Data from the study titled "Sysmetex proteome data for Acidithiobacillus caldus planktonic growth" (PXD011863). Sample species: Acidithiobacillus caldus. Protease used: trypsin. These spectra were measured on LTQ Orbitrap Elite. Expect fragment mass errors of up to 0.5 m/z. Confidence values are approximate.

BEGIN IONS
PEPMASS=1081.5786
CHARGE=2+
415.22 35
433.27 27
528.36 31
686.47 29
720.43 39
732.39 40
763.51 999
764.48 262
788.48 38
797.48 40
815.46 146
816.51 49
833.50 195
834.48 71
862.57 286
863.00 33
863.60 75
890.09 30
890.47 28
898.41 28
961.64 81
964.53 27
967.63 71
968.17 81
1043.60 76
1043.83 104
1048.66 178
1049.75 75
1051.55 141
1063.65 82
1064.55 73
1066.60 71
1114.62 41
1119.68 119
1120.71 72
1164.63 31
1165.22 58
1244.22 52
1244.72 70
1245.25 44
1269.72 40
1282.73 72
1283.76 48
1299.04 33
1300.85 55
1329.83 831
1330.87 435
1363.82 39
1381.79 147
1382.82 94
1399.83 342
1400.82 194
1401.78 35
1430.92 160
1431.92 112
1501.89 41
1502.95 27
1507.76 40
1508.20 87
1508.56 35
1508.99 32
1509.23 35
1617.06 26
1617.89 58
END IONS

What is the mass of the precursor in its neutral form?
2161.143 Da, where the mass equals 2 times (m/z − 1.00728).

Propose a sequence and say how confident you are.
EVFGIDATPIASVVPTYLGGR
Assignment confidence: near certain

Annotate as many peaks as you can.
mz,ion
415.22,b4-H2O
433.27,b4
528.36,b5-H2O
732.39,b7
763.51,y7
764.48,y7 M+1
815.46,b8-H2O
816.51,b8-H2O M+1
833.50,b8
834.48,b8 M+1
862.57,y8
961.64,y9
967.63,y19++
1043.60,b10
1048.66,y10
1049.75,y10 M+1
1114.62,b11
1119.68,y11
1120.71,y11 M+1
1282.73,b13-H2O
1300.85,b13
1329.83,y13
1330.87,y13 M+1
1381.79,b14-H2O
1382.82,b14-H2O M+1
1399.83,b14
1400.82,b14 M+1
1430.92,y14
1431.92,y14 M+1
1501.89,y15
1502.95,y15 M+1
1617.06,y16

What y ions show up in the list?
y7, y8, y9, y10, y11, y13, y14, y15, y16 and y19.

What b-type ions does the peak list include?
b4, b7, b8, b10, b11, b13 and b14.